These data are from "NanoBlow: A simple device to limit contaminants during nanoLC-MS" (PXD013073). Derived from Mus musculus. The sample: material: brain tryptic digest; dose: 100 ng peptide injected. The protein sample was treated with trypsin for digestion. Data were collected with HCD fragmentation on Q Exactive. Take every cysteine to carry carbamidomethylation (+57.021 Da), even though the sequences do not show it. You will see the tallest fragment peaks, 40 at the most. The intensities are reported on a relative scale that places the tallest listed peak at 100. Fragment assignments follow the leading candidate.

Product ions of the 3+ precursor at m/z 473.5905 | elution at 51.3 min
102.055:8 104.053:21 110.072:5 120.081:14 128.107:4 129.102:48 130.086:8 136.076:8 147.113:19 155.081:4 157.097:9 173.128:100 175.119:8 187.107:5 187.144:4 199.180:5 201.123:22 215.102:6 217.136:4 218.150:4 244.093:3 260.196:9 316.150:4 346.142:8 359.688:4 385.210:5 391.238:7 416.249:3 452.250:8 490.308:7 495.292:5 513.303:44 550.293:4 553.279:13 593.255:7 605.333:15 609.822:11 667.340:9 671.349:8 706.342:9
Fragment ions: y1 147.113 | y2 218.150 | y4 416.249 | y5 513.303 | y8++ 452.250 | y10++ 553.279 | y11++ 609.822 | b2 201.123 | y1-H2O 129.102 | y1-NH3 130.086 | y5-H2O 495.292 | a2 173.128 | int ISD 316.150 | immonium F 120.081
Best match: SLISDFKDPPTAK
Conf.: firm
Mods: none
Elemental formula: C64H103N15O21
Mass error: +3.1 ppm
Cleavages seen: 7 of 12
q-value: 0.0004
Protein match: Syntaxin-binding protein 1 (Stxbp1, O08599)
Taxon: Mus musculus
Order not fixed by the main ion series: S1-L2, S4-D5, F6-D8, P10-T11